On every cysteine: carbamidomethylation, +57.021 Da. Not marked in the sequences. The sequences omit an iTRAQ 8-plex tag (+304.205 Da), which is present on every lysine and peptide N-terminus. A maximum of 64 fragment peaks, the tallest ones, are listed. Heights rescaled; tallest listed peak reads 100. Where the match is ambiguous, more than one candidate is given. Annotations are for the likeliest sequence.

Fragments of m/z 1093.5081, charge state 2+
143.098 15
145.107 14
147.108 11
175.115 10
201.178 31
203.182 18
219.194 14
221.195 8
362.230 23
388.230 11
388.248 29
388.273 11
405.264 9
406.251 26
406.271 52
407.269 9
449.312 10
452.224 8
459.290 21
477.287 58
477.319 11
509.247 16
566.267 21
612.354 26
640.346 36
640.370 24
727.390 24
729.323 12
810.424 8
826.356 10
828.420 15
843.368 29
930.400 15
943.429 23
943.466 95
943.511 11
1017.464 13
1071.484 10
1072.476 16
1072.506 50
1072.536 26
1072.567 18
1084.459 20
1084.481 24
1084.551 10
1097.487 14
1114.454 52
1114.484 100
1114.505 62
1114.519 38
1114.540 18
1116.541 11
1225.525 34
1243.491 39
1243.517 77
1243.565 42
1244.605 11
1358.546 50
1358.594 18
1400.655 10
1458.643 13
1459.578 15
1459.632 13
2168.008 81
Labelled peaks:
ion	m/z
y12	1114.484
b6	943.466
y13	1243.517
b7	1072.506
y14	1358.546
y13-H2O	1225.525
y9	843.368
a3	612.354
precursor-H2O++	1084.481
b3	640.370
b4	727.390
y6	566.267
b2-H2O	459.290
y5	509.247
y10	930.400
y15	1459.632
y7	729.323
b11	1400.655
y9-NH3	826.356
y4	452.224
b5-H2O	810.424
Best candidate: TAYSTDEPSSGGYGGGYGR 99%
Chemical formula: C86[13C]7H136N25[15N]O35 | Calculated monoisotopic mass: 2184.9867 Da | Mass error: +6.9 ppm | Backbone bonds with an ion: 12 of 18 | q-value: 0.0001 | Stretches of unproven order: T1-Y3, P8-S9, G16-R19

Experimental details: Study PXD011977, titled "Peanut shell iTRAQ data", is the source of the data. This sample is of Arachis hypogaea origin. Experimental condition: run type: fraction series; material: shell; extract: high-pH reversed-phase peptide fraction; itraq channels: mixed treatment conditions. Proteolytic enzyme: trypsin. Recorded on TripleTOF 5600.